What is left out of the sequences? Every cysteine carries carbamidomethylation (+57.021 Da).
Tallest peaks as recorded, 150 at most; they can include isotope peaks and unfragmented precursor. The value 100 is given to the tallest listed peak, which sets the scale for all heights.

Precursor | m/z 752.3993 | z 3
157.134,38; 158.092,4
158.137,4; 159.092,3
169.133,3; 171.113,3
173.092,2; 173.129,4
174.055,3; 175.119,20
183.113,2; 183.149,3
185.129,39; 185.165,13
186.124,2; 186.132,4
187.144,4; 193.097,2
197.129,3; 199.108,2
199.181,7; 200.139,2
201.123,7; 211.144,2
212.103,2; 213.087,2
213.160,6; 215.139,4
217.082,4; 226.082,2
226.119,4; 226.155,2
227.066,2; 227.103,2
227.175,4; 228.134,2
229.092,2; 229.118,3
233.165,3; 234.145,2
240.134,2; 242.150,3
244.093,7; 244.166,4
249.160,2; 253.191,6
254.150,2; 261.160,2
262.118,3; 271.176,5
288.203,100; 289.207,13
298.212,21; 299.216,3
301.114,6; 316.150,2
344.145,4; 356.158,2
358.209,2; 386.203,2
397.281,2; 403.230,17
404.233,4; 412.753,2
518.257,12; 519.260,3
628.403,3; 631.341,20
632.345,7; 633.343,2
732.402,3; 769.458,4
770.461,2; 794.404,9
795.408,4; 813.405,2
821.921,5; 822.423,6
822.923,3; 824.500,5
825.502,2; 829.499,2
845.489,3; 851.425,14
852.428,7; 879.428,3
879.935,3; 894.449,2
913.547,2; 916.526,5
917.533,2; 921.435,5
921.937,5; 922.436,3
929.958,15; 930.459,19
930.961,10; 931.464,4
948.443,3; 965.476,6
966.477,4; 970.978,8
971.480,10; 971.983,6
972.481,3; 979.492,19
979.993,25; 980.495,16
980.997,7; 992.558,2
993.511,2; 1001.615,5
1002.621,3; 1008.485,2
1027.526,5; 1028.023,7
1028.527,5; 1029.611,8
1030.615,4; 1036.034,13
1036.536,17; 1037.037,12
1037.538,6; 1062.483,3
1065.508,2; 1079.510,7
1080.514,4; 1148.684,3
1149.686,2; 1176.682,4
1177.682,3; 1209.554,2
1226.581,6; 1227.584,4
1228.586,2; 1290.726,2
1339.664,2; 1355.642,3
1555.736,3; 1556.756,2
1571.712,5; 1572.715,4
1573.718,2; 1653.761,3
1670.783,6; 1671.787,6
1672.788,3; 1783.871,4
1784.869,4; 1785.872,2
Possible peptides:
1) ALIVTDRFLFNNGYIDDLR [near certain, 99%]
Elemental formula: C103H159N27O30 | Intensity explained: 80% | Backbone bonds with an ion: 17 of 18 | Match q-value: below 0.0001 | Taxon: Aliivibrio salmonicida | Order not shown by the fragments: A1-L2
Peaks accounted for: 175.119 (y1); 288.203 (y2); 403.230 (y3); 518.257 (y4); 631.341 (y5); 794.404 (y6); 851.425 (y7); 965.476 (y8); 1079.510 (y9); 1226.581 (y10); 1339.664 (y11); 821.921 (y13 2+); 879.428 (y14 2+); 929.958 (y15 2+); 979.492 (y16 2+); 1036.034 (y17 2+); 185.129 (b2); 298.212 (b3); 397.281 (b4); 769.458 (b7); 916.526 (b8); 1029.611 (b9); 1176.682 (b10); 1290.726 (b11); 158.092 (y1-NH3); 271.176 (y2-NH3); 386.203 (y3-NH3); 948.443 (y8-NH3); 1062.483 (y9-NH3); 1209.554 (y10-NH3); 813.405 (y13-NH3 2+); 970.978 (y16-NH3 2+); 1027.526 (y17-NH3 2+); 157.134 (a2); 1001.615 (a9); 1148.684 (a10); 173.129 (internal VT-CO); 183.113 (internal VT-H2O); 185.165 (internal IV-CO); 199.181 (internal LI-CO); 201.123 (internal VT); 213.160 (internal IV); 217.082 (internal TD); 227.175 (internal LI); 229.092 (internal NN); 229.118 (internal ID); 233.165 (internal FL-CO); 261.160 (internal FL); 262.118 (internal FN); 316.150 (internal VTD); 344.145 (internal IDD); 158.137 (a2 M+1); 186.132 (b2 M+1); 289.207 (y2 M+1); 299.216 (b3 M+1); 404.233 (y3 M+1); 519.260 (y4 M+1); 632.345 (y5 M+1); 633.343 (y5 M+2); 770.461 (b7 M+1); 795.408 (y6 M+1); 822.423 (y13 2+ M+1); 822.923 (y13 2+ M+2); 852.428 (y7 M+1); 879.935 (y14 2+ M+1); 917.533 (b8 M+1); 930.459 (y15 2+ M+1); 930.961 (y15 2+ M+2); 931.464 (y15 2+ M+3); 966.477 (y8 M+1); 971.480 (y16-NH3 2+ M+1); 971.983 (y16-NH3 2+ M+2); 972.481 (y16-NH3 2+ M+3); 979.993 (y16 2+ M+1); 980.495 (y16 2+ M+2); 980.997 (y16 2+ M+3); 1002.621 (a9 M+1); 1028.023 (y17-NH3 2+ M+1); 1028.527 (y17-NH3 2+ M+2); 1030.615 (b9 M+1); 1036.536 (y17 2+ M+1); 1037.037 (y17 2+ M+2); 1037.538 (y17 2+ M+3); 1080.514 (y9 M+1); 1149.686 (a10 M+1); 1177.682 (b10 M+1); 1227.584 (y10 M+1); 1228.586 (y10 M+2)

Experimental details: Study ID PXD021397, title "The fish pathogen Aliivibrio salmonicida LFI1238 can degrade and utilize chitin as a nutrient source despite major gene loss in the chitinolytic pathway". Biological source: Aliivibrio salmonicida LFI1238. Experimental condition: strain: LFI1238; medium: minimal medium with 1% beta-chitin as sole carbon source; time: mid-exponential phase. Protease used: trypsin. The spectra come from Q Exactive, and fragmentation was by HCD.